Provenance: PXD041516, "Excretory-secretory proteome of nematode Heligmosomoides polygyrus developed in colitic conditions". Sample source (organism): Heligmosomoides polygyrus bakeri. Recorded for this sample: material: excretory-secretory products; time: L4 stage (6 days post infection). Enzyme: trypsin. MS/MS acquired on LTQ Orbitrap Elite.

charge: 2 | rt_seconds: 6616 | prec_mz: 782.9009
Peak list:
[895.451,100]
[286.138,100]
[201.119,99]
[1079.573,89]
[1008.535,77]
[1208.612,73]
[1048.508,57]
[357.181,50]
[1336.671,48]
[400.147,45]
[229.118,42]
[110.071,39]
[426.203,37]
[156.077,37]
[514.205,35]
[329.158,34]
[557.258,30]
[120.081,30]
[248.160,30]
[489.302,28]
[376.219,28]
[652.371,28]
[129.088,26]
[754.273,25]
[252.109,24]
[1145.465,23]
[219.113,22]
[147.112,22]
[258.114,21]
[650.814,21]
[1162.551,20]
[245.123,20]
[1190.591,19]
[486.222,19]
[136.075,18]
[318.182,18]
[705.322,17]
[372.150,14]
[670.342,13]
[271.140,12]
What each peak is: 136.08: imm(Y), 147.11: y1, 229.12: b2, 248.16: y2, 286.14: b3, 357.18: b4, 376.22: y3, 486.22: b5, 489.30: y4, 557.26: b6, 652.37: y5, 670.34: b7, 895.45: y7, 1008.54: y8, 1079.57: y9, 1190.59: y10-H2O, 1208.61: y10, 1336.67: y12
Peptide call: DLGAEALNEYLQTK
ID confidence: probable
Other contenders: nothing close
Modifications: none
Calculated monoisotopic mass: 1563.7781 Da
Error: +5.9 ppm
Share of listed intensity explained: 55%
Bonds covered: 11 of 13
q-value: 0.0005
Organism: Heligmosomoides polygyrus
Order not shown by the fragments: D1-L2, N8-E9